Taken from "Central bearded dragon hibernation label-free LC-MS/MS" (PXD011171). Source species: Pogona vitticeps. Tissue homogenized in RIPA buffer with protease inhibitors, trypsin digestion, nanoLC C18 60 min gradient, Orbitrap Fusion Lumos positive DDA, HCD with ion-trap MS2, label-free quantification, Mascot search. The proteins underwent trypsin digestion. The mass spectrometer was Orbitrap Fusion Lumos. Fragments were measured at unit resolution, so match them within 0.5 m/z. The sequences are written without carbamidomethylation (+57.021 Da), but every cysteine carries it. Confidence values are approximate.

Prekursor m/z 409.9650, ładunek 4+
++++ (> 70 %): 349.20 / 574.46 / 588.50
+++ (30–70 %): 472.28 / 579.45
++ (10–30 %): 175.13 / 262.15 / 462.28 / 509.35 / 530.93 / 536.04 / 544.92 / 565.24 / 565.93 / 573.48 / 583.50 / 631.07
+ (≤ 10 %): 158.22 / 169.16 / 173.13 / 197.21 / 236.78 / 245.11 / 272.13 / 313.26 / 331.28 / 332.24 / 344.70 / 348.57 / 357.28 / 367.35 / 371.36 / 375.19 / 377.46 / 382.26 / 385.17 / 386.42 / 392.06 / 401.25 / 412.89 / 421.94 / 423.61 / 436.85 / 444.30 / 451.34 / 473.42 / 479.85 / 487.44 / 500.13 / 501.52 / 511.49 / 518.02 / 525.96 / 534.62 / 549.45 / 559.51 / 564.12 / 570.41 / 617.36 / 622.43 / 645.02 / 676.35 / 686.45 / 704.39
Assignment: SLRDPFRESSLSSR (almost certain, 99%)
PTMs: none
Monoisotopic mass: 1635.8329 Da
Precursor mass error: -1.2 ppm
Bonds covered: 9 of 13
Stretches of unproven order: S1-L2, P5-E8
Fragment annotation: 588.50 b(10) 2+ | 574.46 y(10)-H2O 2+ | 349.20 y(3) | 579.45 b(10)-H2O 2+ | 472.28 b(4) | 544.92 b(9) 2+ | 262.15 y(2) | 175.13 y(1) | 462.28 y(4) | 583.50 y(10) 2+ | 501.52 b(8) 2+ | 479.85 y(12) 3+ | 645.02 b(11) 2+ | 173.13 a(2) | 245.11 y(2)-NH3 | 357.28 b(3) | 473.42 b(4) 13C